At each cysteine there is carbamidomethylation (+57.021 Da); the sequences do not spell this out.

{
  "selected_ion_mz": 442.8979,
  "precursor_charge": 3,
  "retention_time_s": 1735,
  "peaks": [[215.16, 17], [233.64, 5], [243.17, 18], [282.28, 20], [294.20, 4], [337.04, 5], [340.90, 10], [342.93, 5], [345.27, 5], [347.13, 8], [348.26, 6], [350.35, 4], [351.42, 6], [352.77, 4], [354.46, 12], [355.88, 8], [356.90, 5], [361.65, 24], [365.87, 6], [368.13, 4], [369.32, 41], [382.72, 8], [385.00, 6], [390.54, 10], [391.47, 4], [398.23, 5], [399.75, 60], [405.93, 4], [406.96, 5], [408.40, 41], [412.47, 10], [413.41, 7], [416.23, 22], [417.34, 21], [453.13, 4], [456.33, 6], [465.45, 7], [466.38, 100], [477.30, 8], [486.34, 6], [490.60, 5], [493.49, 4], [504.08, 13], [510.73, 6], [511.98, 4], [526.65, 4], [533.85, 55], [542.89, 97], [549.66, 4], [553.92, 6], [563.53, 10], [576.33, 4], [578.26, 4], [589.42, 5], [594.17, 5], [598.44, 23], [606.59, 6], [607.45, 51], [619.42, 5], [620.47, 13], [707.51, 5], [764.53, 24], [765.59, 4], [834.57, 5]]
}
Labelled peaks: 369.32 -> y3 +PRP | 466.38 -> y4 +P | 563.53 -> y5 +P | 282.28 -> y5++ | 620.47 -> y6 +G | 834.57 -> y8 +VD | 486.34 -> y9++ +H | 542.89 -> y10++ +L | 607.45 -> y11++ +E | 243.17 -> b2 +LE | 493.49 -> b4 +LH | 707.51 -> b6 +VD | 354.46 -> b6++ | 764.53 -> b7 +G | 533.85 -> y10-H2O++ | 215.16 -> a2 | 765.59 -> b7 13C
Hits:
  LELHVDGPPPRP, 99%
Molecular formula: C60H95N17O17; Monoisotopic mass: 1325.7092 Da; Error: -28.1 ppm; Intensity explained: 53%; Protein: Alpha-1B-glycoprotein (A1BG, P04217); Protein positions: 392-403; Taxon: Homo sapiens; Residues whose order the peaks leave open: V5-D6, P10-P12

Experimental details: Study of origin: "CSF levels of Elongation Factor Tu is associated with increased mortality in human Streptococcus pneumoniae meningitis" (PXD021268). Species sampled: Homo sapiens. Enzyme: trypsin. Which instrument and fragmentation? LTQ Orbitrap and CID. Fragments were measured at unit resolution, so match them within 0.5 m/z.